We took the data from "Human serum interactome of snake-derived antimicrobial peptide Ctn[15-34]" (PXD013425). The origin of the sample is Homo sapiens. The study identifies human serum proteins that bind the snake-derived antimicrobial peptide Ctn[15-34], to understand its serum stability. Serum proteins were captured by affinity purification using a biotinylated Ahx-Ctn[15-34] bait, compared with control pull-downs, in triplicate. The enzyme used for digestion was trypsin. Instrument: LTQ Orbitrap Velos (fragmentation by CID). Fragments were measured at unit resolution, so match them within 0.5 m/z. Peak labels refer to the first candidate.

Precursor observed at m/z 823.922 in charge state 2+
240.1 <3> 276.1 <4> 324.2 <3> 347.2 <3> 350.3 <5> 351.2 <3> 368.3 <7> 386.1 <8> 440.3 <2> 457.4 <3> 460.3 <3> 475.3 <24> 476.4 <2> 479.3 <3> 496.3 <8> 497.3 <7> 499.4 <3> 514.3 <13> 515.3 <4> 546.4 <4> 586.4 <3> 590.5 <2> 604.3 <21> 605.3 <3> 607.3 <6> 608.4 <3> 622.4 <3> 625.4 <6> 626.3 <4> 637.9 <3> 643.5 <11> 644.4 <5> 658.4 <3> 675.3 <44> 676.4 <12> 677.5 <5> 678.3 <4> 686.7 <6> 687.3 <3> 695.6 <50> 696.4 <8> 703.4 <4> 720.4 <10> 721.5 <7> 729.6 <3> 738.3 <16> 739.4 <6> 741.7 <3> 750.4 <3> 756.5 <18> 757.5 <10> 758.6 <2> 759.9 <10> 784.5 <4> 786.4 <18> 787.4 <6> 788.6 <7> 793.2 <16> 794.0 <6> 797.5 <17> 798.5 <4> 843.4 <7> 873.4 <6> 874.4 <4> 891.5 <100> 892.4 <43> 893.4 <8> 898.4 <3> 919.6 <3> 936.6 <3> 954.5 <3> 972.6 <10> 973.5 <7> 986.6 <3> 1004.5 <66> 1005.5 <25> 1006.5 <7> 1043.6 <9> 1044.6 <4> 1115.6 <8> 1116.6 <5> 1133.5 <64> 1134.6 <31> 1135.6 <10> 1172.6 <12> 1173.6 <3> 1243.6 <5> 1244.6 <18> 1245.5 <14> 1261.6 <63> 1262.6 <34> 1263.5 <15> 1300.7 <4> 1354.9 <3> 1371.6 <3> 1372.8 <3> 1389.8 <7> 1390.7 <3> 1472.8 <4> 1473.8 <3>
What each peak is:
240.1  b2-H2O
276.1  y2
347.2  y3
368.3  b3-H2O
386.1  b3
475.3  y4
476.4  y4 iso1
496.3  b4-H2O
514.3  b4
515.3  b4 iso1
604.3  y5
605.3  y5 iso1
625.4  b5-H2O
643.5  b5
644.4  b5 iso1
658.4  y6-NH3
675.3  y6
676.4  y6 iso1
695.6  y12^2+
738.3  b6-H2O
756.5  b6
757.5  b6 iso1
759.9  y13^2+
786.4  y7-H2O
843.4  b7
873.4  y8-H2O
891.5  y8
892.4  y8 iso1
954.5  b8-H2O
972.6  b8
973.5  b8 iso1
986.6  y9-H2O
1004.5  y9
1005.5  y9 iso1
1043.6  b9
1044.6  b9 iso1
1115.6  y10-H2O
1133.5  y10
1134.6  y10 iso1
1172.6  b10
1173.6  b10 iso1
1243.6  y11-H2O
1244.6  y11-NH3
1245.5  y11-NH3 iso1
1261.6  y11
1262.6  y11 iso1
1300.7  b11
1389.8  y12
1390.7  y12 iso1
1472.8  b13
1473.8  b13 iso1
Proposed sequence: [Formyl]-TKKQELSEAEQATR - 50%; else T[Formyl]KKQELSEAEQATR - 25%; else TK[Formyl]KQELSEAEQATR - 10%
Positional isomers that this scan does not fully resolve.